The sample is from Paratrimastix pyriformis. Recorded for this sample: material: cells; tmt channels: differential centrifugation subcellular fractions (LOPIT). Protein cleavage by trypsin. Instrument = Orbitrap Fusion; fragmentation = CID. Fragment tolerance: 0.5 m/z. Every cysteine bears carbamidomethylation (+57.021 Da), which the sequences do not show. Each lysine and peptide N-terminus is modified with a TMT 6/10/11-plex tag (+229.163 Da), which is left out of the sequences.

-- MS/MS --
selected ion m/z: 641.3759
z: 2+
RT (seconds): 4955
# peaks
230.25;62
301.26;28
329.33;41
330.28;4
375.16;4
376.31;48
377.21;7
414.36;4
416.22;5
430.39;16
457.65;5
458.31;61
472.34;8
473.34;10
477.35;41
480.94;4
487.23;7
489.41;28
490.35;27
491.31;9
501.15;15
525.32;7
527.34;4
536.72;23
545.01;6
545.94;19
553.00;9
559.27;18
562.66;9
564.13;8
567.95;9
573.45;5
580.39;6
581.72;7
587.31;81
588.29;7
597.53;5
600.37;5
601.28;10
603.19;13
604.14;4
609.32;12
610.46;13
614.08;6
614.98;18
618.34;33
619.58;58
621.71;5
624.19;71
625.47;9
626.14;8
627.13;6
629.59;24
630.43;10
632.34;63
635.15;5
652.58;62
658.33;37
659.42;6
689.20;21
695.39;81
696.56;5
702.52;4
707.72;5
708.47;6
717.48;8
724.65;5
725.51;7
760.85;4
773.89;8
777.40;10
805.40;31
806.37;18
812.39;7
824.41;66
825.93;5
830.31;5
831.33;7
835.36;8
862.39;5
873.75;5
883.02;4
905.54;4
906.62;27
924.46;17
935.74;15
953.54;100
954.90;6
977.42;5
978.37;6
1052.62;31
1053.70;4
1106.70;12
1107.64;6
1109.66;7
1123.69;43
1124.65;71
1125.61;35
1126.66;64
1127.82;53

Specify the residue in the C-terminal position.
That is lysine (K).

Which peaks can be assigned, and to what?
  301.26 a1
  329.33 b1
  376.31 y1
  377.21 y1 13C
  430.39 a2
  458.31 b2
  477.35 y2
  559.27 a3
  587.31 b3
  588.29 b3 13C
  632.34 precursor-H2O++
  658.33 b4
  659.42 b4 13C
  695.39 y4
  696.56 y4 13C
  777.40 a5
  805.40 b5
  806.37 b5 13C
  824.41 y5
  906.62 b6
  953.54 y6

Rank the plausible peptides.
VEEAFTK
Chance of being right: 0.99
Runners-up: none